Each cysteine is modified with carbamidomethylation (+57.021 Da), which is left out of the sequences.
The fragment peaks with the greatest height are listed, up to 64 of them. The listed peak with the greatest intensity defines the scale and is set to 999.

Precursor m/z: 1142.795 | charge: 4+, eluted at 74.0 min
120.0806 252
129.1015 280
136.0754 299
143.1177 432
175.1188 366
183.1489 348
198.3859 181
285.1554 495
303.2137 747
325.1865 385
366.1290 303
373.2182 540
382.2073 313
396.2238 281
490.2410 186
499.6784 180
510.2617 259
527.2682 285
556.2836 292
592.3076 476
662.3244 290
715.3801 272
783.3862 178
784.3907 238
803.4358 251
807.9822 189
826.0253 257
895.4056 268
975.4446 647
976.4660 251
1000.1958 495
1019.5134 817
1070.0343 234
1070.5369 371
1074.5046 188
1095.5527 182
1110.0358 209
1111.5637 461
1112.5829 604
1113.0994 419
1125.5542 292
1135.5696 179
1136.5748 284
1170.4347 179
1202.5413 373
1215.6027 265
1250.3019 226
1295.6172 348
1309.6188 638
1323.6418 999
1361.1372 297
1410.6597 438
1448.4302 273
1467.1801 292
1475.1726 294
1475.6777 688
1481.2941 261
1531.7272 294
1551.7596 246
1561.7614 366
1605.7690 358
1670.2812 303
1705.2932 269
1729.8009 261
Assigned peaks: imm. F (120.08), imm. Y (136.08), a2 (143.12), y1 (175.12), b3 (285.16), LNP internal (325.19), YSD internal (366.13), b4 (382.21), PLNA internal (396.22), y4 (527.27), y9^2 (556.28), b6-17 (592.31), y11^2 (662.32), PFNKEV internal (715.38), y6 (783.39), y6 iso1 (784.39), y17^2 (1019.51), y18^2 (1070.03), y18^2 iso1 (1070.54), y9 (1111.56), y19-17^2 (1125.55), y20^2 (1215.60), y21^2 (1295.62), y11 (1323.64), y23^2 (1410.66), y24^2 (1475.17), y24^2 iso1 (1475.68), y25^2 (1531.73), y13 (1551.76), y28^2 (1705.29)
Top hit: GLNPLNAYSDLAEFLETECYQTPFNKEVPDAEKQQSHQR at M+1 - very likely
Modifications: only the fixed ones | Elemental formula: C199H300N54O68S | Calculated monoisotopic mass: 4566.1398 Da | Bonds covered: 16 of 38 | Source protein: Interferon-induced protein with tetratricopeptide repeats 3 (IFIT3, O14879) | Position in protein: 325-363 | Precursor neutral mass: 4567.151 Da (M+1 peak) | Order not fixed by the main ion series: G1-N3, L5-L11, A12-F14, T17-E18, Y20-Q21, P23-K26, E27-V28, P29-D30, A31-K33, S36-Q38

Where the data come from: The sample was prepared from Homo sapiens. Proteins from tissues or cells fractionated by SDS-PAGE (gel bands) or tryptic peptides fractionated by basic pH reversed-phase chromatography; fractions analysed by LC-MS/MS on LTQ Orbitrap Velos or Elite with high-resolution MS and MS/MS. Digestion was done with trypsin. Ions fragmented via HCD.